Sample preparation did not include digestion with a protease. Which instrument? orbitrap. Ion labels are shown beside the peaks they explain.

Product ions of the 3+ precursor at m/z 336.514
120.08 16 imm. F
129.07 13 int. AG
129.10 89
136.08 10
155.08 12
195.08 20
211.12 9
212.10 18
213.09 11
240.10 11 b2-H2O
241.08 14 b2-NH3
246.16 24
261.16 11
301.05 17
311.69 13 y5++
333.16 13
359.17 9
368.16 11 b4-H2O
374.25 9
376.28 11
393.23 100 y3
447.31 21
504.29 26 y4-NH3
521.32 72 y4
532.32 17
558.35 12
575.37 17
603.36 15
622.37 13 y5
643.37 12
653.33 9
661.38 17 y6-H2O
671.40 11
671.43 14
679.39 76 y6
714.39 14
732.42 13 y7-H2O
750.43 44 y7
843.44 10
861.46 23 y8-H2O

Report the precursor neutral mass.
1006.520 Da [(m/z − 1.00728) × 3].

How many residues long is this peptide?
Its length is 9 residues.

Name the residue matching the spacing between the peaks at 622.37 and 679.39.
The residue matching the gap of 57.02 is glycine (G), residue mass 57.02.

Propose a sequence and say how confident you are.
QEAGTKARF
Assignment confidence: 99%

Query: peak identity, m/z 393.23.
The ion y3 accounts for m/z 393.23: the last 3 residues (ARF), charge 1+.